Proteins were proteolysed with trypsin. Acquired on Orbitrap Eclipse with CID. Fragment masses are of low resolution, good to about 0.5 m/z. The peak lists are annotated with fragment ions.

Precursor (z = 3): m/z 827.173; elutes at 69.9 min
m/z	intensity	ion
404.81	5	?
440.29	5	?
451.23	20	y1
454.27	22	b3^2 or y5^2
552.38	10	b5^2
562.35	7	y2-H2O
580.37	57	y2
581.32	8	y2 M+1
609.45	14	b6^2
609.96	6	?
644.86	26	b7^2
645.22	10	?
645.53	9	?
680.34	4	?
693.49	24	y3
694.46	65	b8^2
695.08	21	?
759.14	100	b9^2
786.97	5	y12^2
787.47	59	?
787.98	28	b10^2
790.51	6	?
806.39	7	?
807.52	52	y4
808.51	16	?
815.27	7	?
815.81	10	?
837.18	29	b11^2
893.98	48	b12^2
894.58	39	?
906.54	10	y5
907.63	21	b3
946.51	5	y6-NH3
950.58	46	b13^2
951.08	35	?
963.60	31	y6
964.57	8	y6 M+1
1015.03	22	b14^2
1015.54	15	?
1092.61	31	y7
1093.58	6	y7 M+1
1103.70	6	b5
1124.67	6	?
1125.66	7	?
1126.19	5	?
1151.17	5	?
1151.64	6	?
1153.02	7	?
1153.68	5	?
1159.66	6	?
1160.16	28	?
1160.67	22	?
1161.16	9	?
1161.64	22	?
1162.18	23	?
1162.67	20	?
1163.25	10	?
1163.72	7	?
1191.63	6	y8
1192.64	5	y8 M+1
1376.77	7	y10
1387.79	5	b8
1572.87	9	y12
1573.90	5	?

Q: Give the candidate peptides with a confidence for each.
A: (+304.21)-AK(+304.21)VPVNAVEGVNIEK(+304.21) (99%)

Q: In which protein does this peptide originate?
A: Succinate--CoA ligase [ADP-forming] subunit beta (sucC, A0A291QEH8), residues 138 to 152.

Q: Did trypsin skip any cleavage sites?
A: The number of missed sites is 1: after K2.

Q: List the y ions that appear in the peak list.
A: y1, y2, y3, y4, y5, y6, y7, y8, y10 and y12.

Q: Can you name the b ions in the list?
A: b3, b5, b6, b7, b8, b9, b10, b11, b12, b13 and b14.